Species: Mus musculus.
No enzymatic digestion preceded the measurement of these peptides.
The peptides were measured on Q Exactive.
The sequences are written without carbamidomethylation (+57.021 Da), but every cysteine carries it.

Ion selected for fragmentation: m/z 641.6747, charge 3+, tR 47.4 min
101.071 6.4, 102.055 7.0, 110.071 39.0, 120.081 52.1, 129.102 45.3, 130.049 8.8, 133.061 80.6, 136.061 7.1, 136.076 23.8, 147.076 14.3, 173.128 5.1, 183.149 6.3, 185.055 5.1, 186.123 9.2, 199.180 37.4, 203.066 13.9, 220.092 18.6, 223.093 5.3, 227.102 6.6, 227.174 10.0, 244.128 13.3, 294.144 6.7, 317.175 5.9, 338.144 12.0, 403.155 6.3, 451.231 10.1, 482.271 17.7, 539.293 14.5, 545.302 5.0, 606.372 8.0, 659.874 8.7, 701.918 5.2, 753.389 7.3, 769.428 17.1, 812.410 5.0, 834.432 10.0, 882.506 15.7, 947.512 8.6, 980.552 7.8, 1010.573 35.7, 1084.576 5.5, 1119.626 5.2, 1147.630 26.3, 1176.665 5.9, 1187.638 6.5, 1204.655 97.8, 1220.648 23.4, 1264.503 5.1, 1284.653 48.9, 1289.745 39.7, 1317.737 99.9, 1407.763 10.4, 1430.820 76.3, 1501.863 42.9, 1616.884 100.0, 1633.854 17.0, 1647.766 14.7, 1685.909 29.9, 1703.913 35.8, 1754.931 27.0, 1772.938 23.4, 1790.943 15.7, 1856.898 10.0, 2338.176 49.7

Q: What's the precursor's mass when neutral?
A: The calculation (m/z − 1.00728) × 3 returns 1922.002 Da.

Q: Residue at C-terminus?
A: N = asparagine.

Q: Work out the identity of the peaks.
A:
* 133.061 = y1
* 220.092 = y2
* 606.372 = b6
* 769.428 = b7
* 882.506 = b8
* 1010.573 = b9
* 1147.630 = b10
* 1204.655 = b11
* 1317.737 = b12
* 1430.820 = b13
* 1501.863 = b14
* 1616.884 = b15
* 1703.913 = b16
* 1790.943 = b17
* 203.066 = y2-NH3
* 1187.638 = b11-NH3
* 1685.909 = b16-H2O
* 1772.938 = b17-H2O
* 1176.665 = a11
* 1289.745 = a12
* 199.180 = LL-CO internal
* 227.174 = LL internal
* 101.071 = imm Q
* 110.071 = imm H
* 136.076 = imm Y

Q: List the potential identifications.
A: GPRPVVYLQHGLLADSSN 99%